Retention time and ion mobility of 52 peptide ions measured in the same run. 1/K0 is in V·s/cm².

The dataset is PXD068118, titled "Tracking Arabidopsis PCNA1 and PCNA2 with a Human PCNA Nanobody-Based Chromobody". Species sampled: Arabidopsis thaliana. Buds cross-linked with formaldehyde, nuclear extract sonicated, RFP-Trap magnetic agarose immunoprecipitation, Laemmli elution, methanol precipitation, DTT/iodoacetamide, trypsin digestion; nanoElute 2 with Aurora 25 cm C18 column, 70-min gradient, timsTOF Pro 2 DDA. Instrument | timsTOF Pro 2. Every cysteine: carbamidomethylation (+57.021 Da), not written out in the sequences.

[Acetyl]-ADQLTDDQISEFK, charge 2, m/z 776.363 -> 1/K0 1.053, RT 49.7 min
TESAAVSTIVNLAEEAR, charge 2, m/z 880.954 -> 1/K0 1.124, RT 67.9 min
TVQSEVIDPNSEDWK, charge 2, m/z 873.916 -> 1/K0 1.068, RT 37.5 min
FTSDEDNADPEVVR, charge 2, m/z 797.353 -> 1/K0 1.009, RT 20.3 min
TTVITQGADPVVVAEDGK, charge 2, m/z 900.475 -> 1/K0 1.098, RT 40.0 min
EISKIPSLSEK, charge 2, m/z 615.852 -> 1/K0 0.925, RT 25.8 min
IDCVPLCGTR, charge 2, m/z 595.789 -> 1/K0 0.892, RT 26.2 min
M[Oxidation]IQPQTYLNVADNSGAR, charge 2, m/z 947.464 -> 1/K0 1.117, RT 41.5 min
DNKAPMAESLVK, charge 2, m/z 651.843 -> 1/K0 0.936, RT 25.6 min
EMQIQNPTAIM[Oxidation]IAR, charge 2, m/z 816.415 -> 1/K0 1.058, RT 46.2 min
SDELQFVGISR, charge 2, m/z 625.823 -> 1/K0 0.908, RT 47.3 min
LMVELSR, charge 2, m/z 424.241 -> 1/K0 0.790, RT 32.6 min
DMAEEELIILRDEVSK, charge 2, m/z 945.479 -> 1/K0 1.152, RT 67.4 min
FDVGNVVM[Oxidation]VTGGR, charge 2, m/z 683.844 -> 1/K0 0.936, RT 47.2 min
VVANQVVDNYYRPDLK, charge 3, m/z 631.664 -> 1/K0 0.872, RT 37.6 min
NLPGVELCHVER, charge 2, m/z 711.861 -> 1/K0 1.007, RT 33.7 min
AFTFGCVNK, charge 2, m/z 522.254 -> 1/K0 0.846, RT 33.7 min
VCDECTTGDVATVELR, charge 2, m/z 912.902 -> 1/K0 1.100, RT 32.4 min
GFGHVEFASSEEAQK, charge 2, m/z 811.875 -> 1/K0 1.038, RT 25.3 min
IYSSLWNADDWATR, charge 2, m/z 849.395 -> 1/K0 1.069, RT 63.1 min
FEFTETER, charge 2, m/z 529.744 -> 1/K0 0.869, RT 26.4 min
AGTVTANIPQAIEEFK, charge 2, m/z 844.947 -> 1/K0 1.083, RT 61.6 min
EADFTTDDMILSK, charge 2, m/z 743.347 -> 1/K0 1.007, RT 46.8 min
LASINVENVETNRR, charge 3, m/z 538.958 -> 1/K0 0.832, RT 27.1 min
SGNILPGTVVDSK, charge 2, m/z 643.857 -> 1/K0 0.965, RT 35.1 min
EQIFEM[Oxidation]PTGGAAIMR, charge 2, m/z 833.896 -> 1/K0 1.064, RT 46.1 min
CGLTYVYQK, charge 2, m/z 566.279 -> 1/K0 0.887, RT 25.7 min
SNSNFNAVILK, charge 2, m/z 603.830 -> 1/K0 0.905, RT 39.5 min
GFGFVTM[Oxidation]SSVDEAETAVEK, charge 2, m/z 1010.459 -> 1/K0 1.165, RT 55.2 min
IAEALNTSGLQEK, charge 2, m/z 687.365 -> 1/K0 0.986, RT 27.1 min
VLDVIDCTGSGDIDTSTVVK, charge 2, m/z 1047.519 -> 1/K0 1.204, RT 52.1 min
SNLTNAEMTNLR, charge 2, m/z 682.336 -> 1/K0 0.974, RT 27.7 min
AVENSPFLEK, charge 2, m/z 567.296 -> 1/K0 0.885, RT 28.2 min
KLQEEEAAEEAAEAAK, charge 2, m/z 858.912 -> 1/K0 1.081, RT 22.9 min
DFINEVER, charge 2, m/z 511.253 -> 1/K0 0.855, RT 33.9 min
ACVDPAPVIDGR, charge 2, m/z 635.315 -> 1/K0 0.911, RT 28.4 min
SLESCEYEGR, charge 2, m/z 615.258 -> 1/K0 0.901, RT 14.6 min
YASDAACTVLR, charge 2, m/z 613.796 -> 1/K0 0.900, RT 24.1 min
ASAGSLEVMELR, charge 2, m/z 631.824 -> 1/K0 0.944, RT 45.3 min
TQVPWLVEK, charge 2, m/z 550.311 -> 1/K0 0.874, RT 48.5 min
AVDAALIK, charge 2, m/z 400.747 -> 1/K0 0.771, RT 25.6 min
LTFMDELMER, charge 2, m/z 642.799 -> 1/K0 0.951, RT 67.2 min
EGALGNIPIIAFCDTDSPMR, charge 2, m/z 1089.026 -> 1/K0 1.207, RT 73.9 min
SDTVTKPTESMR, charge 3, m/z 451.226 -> 1/K0 0.766, RT 13.0 min
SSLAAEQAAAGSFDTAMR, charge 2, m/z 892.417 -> 1/K0 1.084, RT 42.4 min
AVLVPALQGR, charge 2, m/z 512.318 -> 1/K0 0.847, RT 42.3 min
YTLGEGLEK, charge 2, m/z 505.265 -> 1/K0 0.849, RT 28.0 min
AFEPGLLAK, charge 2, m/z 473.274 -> 1/K0 0.814, RT 39.9 min
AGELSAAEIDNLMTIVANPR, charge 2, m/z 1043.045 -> 1/K0 1.212, RT 76.2 min
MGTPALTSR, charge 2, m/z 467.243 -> 1/K0 0.798, RT 19.2 min
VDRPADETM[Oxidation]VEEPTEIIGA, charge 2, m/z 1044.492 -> 1/K0 1.159, RT 46.2 min
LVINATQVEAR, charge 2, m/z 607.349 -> 1/K0 0.913, RT 31.8 min